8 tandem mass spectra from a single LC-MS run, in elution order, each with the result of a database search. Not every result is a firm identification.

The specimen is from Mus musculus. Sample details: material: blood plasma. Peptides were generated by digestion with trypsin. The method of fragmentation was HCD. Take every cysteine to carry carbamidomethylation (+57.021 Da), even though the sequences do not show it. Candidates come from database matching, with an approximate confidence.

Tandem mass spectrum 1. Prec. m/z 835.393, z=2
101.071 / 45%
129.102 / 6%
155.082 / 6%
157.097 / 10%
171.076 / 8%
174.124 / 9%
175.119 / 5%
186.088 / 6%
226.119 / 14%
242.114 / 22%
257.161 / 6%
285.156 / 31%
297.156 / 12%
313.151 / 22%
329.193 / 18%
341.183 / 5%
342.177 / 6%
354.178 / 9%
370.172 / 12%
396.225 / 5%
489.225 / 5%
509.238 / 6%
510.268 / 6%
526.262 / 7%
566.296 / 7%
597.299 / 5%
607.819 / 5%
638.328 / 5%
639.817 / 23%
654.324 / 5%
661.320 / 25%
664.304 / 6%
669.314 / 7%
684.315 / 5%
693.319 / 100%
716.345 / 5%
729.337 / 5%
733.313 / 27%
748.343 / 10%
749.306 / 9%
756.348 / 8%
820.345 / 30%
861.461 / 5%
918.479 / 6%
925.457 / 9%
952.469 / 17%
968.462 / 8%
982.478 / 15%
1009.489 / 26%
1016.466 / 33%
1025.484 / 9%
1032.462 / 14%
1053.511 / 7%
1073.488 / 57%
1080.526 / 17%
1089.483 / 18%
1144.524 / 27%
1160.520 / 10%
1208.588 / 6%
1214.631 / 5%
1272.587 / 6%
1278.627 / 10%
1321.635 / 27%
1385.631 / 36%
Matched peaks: none made
Interpretation: not identified
Neutral mass: 1668.771 Da

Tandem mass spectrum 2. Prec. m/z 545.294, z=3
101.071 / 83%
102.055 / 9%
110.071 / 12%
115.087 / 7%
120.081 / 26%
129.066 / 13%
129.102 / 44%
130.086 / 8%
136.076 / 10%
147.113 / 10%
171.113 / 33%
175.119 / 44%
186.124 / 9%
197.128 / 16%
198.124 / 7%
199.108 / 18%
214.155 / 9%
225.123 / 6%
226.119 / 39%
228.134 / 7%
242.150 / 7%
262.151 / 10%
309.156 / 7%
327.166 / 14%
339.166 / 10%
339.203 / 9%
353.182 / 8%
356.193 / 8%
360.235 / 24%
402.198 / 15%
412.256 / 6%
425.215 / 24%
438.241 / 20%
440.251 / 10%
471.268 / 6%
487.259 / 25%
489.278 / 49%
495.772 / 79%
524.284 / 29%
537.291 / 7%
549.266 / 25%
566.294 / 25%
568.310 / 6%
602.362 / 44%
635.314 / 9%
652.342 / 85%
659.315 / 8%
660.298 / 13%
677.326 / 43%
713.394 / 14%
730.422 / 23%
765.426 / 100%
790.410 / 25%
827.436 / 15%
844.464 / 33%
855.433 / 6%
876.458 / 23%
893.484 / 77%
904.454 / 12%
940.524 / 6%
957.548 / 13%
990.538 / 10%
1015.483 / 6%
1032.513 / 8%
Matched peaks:
m/z 147.113: y1
m/z 186.124: b2
m/z 402.198: b4
m/z 549.266: b5
m/z 677.326: b6
m/z 339.166: b6(2+)
m/z 790.410: b7
m/z 904.454: b8
m/z 1032.513: b9
m/z 129.102: y1-H2O
m/z 130.086: y1-NH3
m/z 659.315: b6-H2O
m/z 660.298: b6-NH3
m/z 1015.483: b9-NH3
m/z 876.458: a8
m/z 356.193: internal QLN
m/z 101.071: imm. Q
m/z 102.055: imm. E
m/z 120.081: imm. F
Interpretation: KGTDFQLNQLEGK[Formyl]K (0.90)
Mods: formylation on K13; Neutral mass: 1632.860 Da

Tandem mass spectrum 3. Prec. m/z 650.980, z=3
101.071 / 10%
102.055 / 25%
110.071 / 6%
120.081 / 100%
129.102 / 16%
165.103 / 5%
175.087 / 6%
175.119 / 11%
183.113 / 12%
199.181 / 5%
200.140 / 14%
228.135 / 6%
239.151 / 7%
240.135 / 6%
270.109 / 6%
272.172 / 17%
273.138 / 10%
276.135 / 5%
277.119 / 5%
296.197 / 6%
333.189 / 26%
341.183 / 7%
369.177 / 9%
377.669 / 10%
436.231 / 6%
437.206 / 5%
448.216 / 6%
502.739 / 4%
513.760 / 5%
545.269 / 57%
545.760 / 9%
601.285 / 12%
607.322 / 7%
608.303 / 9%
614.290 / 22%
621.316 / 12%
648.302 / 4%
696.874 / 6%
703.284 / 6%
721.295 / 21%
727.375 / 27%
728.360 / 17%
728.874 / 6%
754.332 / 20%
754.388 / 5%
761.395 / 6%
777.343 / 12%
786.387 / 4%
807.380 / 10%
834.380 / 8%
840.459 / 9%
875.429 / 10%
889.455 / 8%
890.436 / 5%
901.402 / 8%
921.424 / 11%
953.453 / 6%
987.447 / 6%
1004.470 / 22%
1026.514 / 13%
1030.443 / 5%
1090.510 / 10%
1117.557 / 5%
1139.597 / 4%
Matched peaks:
m/z 175.119: y1
m/z 333.189: y3
m/z 448.216: y4
m/z 721.295: y6
m/z 834.380: y7
m/z 228.135: b2
m/z 728.360: b6
m/z 875.429: b7
m/z 1004.470: b8
m/z 502.739: b8(2+)
m/z 1117.557: b9
m/z 703.284: y6-H2O
m/z 987.447: b8-NH3
m/z 200.140: a2
m/z 101.071: imm. Q
m/z 102.055: imm. E
m/z 120.081: imm. F
Interpretation: NLKQEDFELLCP[Oxidation]DGTR (0.70)
Neutral mass: 1949.918 Da

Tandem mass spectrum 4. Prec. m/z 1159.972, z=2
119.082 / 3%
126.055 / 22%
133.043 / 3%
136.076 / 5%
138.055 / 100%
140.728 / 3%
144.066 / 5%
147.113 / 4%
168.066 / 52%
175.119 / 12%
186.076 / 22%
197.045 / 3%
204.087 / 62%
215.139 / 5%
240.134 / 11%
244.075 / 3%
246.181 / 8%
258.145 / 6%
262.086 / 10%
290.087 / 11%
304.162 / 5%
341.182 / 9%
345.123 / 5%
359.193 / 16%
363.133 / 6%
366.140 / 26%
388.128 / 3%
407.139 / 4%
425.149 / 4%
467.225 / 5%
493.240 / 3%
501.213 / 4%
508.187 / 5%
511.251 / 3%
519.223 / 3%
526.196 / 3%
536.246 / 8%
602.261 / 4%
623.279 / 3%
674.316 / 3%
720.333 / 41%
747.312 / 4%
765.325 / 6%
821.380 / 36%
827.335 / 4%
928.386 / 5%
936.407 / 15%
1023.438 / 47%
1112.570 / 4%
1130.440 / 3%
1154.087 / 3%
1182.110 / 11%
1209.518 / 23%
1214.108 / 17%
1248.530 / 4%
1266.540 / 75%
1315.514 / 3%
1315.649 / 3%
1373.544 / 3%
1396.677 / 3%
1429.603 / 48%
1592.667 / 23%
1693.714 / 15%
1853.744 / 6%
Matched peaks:
m/z 175.119: y1
m/z 304.162: y2
m/z 467.225: y3
m/z 827.335: y6
m/z 928.386: y7
m/z 1130.440: y9
m/z 1373.544: y11
m/z 258.145: b3
m/z 359.193: b4
m/z 519.223: b5
m/z 240.134: b3-H2O
m/z 341.182: b4-H2O
m/z 501.213: b5-H2O
m/z 602.261: b6-H2O
m/z 765.325: b7-H2O
m/z 133.043: imm. C(cam)
m/z 136.076: imm. Y
Interpretation: GSITCTYYGWSDTP[Oxidation]SCYER (0.40)
Neutral mass: 2317.929 Da

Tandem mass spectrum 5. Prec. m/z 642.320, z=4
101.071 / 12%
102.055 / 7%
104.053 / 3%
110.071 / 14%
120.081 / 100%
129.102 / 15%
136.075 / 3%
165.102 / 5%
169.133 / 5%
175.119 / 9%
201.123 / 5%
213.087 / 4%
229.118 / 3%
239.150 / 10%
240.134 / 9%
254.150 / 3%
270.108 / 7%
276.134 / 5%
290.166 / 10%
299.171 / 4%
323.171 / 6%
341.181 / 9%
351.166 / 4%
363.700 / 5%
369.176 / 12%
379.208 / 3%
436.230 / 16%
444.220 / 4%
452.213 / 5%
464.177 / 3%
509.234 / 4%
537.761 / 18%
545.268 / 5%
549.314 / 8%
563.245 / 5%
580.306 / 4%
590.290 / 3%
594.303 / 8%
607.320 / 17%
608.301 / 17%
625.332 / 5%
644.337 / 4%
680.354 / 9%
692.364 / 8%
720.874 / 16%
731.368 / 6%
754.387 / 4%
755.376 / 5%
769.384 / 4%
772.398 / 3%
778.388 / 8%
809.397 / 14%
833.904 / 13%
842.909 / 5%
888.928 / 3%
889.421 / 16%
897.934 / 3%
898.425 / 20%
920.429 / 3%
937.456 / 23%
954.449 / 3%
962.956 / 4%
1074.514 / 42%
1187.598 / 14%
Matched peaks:
m/z 175.119: y1
m/z 379.208: y3
m/z 436.230: y4
m/z 549.314: y5
m/z 680.354: y6
m/z 809.397: y7
m/z 937.456: y8
m/z 1074.514: y9
m/z 537.761: y9(2+)
m/z 1187.598: y10
m/z 594.303: y10(2+)
m/z 692.364: y12(2+)
m/z 720.874: y13(2+)
m/z 769.384: y14(2+)
m/z 833.904: y15(2+)
m/z 897.934: y16(2+)
m/z 625.332: b6
m/z 772.398: b7
m/z 920.429: y8-NH3
m/z 888.928: y16-H2O(2+)
m/z 889.421: y16-NH3(2+)
m/z 962.956: y17-NH3(2+)
m/z 239.150: b2-H2O
m/z 240.134: b2-NH3
m/z 120.081: b2-H2O(2+)
m/z 452.213: b4-NH3
m/z 509.234: b5-NH3
m/z 607.320: b6-H2O
m/z 608.301: b6-NH3
m/z 754.387: b7-H2O
m/z 755.376: b7-NH3
m/z 101.071: a1
m/z 213.087: internal PD
m/z 254.150: internal GPV
m/z 270.108: internal PDG
m/z 276.134: internal FQ
m/z 341.181: internal KPD
m/z 351.166: internal D[Dehydrated]GPV
m/z 369.176: internal PDGV
m/z 102.055: imm. E
m/z 104.053: imm. M
m/z 110.071: imm. H
Interpretation: QKPDGVFQED[Dehydrated]GPVIHQEMIGGFR (0.60) / QKPDGVFQE[Dehydrated]DGPVIHQEMIGGFR (0.25)
Source protein: Complement C3 (C3, P01027); Position in protein: 1112-1134; Species: Mus musculus; Neutral mass: 2565.251 Da

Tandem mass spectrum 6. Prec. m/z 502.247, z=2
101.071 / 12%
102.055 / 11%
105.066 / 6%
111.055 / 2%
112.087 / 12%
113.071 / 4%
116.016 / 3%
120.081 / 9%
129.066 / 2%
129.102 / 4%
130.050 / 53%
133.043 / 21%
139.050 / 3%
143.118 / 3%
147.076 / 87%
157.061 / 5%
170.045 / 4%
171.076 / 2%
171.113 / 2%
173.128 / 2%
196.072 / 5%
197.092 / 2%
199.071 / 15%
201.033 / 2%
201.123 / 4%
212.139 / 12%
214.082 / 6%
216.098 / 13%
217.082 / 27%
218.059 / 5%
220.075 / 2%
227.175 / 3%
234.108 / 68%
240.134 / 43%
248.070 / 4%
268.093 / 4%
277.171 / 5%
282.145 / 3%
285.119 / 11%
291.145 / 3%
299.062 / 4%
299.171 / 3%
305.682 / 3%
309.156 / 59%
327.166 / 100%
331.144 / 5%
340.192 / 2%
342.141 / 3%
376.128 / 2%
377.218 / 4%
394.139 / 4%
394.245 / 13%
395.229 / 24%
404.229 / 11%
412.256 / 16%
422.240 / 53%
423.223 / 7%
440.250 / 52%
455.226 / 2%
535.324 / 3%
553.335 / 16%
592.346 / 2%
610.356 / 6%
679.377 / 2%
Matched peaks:
m/z 147.076: y1
m/z 234.108: y2
m/z 394.139: y3
m/z 240.134: b2
m/z 327.166: b3
m/z 440.250: b4
m/z 553.335: b5
m/z 610.356: b6
m/z 129.066: y1-H2O
m/z 130.050: y1-NH3
m/z 216.098: y2-H2O
m/z 217.082: y2-NH3
m/z 376.128: y3-H2O
m/z 309.156: b3-H2O
m/z 422.240: b4-H2O
m/z 423.223: b4-NH3
m/z 535.324: b5-H2O
m/z 592.346: b6-H2O
m/z 212.139: a2
m/z 299.171: a3
m/z 412.256: a4
m/z 143.118: internal LG-CO
m/z 171.113: internal LG
m/z 173.128: internal SI-CO
m/z 201.123: internal SI
m/z 218.059: internal GC
m/z 220.075: internal CS-CO
m/z 227.175: internal IL
m/z 248.070: internal CS
m/z 331.144: internal LGC
m/z 101.071: imm. Q
m/z 133.043: imm. C(cam)
Interpretation: [Delta:H(2)C(2)]-VNSILGCSQ (0.90)
Mods: an acetaldehyde adduct on the N-terminus; Source protein: Hemopexin (Hpx, Q91X72); Position in protein: 452-460; Species: Mus musculus; Neutral mass: 1002.479 Da

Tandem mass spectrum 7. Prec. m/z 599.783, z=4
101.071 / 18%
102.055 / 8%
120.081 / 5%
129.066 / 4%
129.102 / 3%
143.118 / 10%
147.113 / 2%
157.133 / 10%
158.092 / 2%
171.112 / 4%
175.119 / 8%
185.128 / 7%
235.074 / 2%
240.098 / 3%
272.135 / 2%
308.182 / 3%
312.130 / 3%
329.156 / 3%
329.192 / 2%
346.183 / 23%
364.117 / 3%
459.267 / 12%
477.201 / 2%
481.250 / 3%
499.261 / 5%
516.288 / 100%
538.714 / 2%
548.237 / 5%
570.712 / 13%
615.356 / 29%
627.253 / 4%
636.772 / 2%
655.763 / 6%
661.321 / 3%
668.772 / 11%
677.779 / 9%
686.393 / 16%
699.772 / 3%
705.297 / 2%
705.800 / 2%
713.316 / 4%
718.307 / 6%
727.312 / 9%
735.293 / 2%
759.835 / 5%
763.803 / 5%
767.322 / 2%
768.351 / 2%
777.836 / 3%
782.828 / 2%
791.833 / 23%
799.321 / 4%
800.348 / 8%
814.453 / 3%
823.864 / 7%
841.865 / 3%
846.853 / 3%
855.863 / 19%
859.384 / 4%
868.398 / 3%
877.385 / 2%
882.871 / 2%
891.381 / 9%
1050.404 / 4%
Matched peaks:
m/z 175.119: y1
m/z 346.183: y3
m/z 459.267: y4
m/z 516.288: y5
m/z 615.356: y6
m/z 308.182: y6(2+)
m/z 686.393: y7
m/z 814.453: y8
m/z 868.398: y16(2+)
m/z 185.128: b2
m/z 548.237: b5
m/z 661.321: b6
m/z 158.092: y1-NH3
m/z 272.135: y2-NH3
m/z 329.156: y3-NH3
m/z 499.261: y5-NH3
m/z 157.133: a2
m/z 143.118: internal AV-CO
m/z 171.112: internal AV
m/z 235.074: internal SM[Oxidation]
m/z 364.117: internal SM[Oxidation]E
m/z 477.201: internal SM[Oxidation]EI
m/z 101.071: imm. Q
m/z 102.055: imm. E
Interpretation: IASM[Oxidation]EIPNDDITVEQAVGLGNR + a calcium ion in place of two protons (+37.947 Da) (site open) (0.40)
Neutral mass: 2395.103 Da

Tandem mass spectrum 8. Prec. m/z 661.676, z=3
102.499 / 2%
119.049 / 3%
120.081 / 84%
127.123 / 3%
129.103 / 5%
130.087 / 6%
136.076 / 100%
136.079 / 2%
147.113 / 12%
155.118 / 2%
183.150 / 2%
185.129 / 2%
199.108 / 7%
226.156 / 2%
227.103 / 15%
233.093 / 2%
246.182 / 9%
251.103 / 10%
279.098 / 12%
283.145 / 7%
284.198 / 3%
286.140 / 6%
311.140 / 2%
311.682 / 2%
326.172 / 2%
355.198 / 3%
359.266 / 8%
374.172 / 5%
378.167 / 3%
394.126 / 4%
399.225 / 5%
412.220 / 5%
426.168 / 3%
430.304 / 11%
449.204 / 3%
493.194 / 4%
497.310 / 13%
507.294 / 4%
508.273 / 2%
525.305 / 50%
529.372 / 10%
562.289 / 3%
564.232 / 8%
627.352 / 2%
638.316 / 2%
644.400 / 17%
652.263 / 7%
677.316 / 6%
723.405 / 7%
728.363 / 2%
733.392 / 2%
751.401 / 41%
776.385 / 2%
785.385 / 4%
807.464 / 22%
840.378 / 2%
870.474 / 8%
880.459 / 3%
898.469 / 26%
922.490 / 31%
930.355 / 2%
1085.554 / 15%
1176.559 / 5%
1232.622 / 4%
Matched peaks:
m/z 147.113: y1
m/z 246.182: y2
m/z 359.266: y3
m/z 430.304: y4
m/z 529.372: y5
m/z 644.400: y6
m/z 807.464: y7
m/z 922.490: y8
m/z 1085.554: y9
m/z 1232.622: y10
m/z 155.118: b1
m/z 226.156: b2
m/z 355.198: b3
m/z 412.220: b4
m/z 525.305: b5
m/z 311.682: b6(2+)
m/z 751.401: b7
m/z 898.469: b8
m/z 1176.559: b10
m/z 129.103: y1-H2O
m/z 130.087: y1-NH3
m/z 507.294: b5-H2O
m/z 508.273: b5-NH3
m/z 733.392: b7-H2O
m/z 880.459: b8-H2O
m/z 127.123: a1
m/z 497.310: a5
m/z 723.405: a7
m/z 870.474: a8
m/z 185.129: internal AL
m/z 199.108: internal PE-CO
m/z 227.103: internal PE
m/z 251.103: internal YD-CO
m/z 279.098: internal YD
m/z 283.145: internal FY-CO
m/z 284.198: internal VAL
m/z 286.140: internal DVA
m/z 311.140: internal FY
m/z 374.172: internal PEF
m/z 378.167: internal YDV
m/z 394.126: internal DYD
m/z 399.225: internal DVAL
m/z 426.168: internal FYD
m/z 449.204: internal YDVA
m/z 493.194: internal DYDV
m/z 652.263: internal PEFYD
m/z 120.081: imm. F
m/z 136.076: imm. Y
Interpretation: [Delta:H(2)C(2)]-KAEGIPEFYDYDVALVK (0.90)
Mods: an acetaldehyde adduct on the N-terminus; Neutral mass: 1982.006 Da